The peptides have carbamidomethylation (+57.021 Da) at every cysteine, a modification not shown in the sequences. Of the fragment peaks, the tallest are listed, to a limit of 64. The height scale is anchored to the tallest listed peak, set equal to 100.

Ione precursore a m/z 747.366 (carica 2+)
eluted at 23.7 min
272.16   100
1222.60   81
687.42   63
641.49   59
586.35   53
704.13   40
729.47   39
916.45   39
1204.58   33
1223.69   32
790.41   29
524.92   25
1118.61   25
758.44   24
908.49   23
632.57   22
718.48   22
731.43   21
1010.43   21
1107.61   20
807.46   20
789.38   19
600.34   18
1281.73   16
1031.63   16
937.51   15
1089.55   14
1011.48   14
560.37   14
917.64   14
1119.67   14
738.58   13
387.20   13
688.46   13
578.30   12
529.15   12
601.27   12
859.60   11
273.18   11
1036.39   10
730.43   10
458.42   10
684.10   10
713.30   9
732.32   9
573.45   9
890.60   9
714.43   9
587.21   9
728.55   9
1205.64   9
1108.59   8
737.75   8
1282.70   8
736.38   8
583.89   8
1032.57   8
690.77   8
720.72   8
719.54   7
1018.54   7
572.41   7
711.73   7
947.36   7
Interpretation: LVYSDGTATGAADPR
Conf.: confident, 99%
Other possibilities: none
Formula: C63H100N18O24; Calculated mass: 1492.7158 Da; Share of listed intensity explained: 69%; Bonds covered: 12 of 14; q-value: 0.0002; Protein: Tuberculostearic acid methyltransferase UfaA1 (ufaA1, O53732); Position in protein: 52-66; Neutral mass: 1492.717 Da; Order not shown by the fragments: G10-A11, P14-R15
Marked peaks:
y2 272.16
y3 387.20
y4 458.42
y6 586.35
y7 687.42
y8 758.44
y9 859.60
y10 916.45
y11 1031.63
y12 1118.61
y13 1281.73
y13(2+) 641.49
y14(2+) 690.77
b5 578.30
b7 736.38
b8 807.46
b9 908.49
b12 1107.61
b13 1222.60
b5-H2O 560.37
b7-H2O 718.48
b8-H2O 789.38
b10-H2O 947.36
b11-H2O 1018.54
b12-H2O 1089.55
b13-H2O 1204.58
a10 937.51
p-H2O(2+) 738.58
y6+i 587.21
y7+i 688.46
b7-H2O+i 719.54
y10+i 917.64
y11+i 1032.57
b12+i 1108.59
y12+i 1119.67
b13-H2O+i 1205.64
b13+i 1223.69
y13+i 1282.70

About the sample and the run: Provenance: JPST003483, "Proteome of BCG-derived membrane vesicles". Sample origin: Mycobacterium tuberculosis variant bovis BCG. Sample conditions: strain: BCG; material: membrane vesicles; extract: SDS-PAGE in-gel tryptic digest. Digestion protease: trypsin. Data acquired on LTQ Orbitrap Velos Pro. Fragment masses are of low resolution, good to about 0.5 m/z.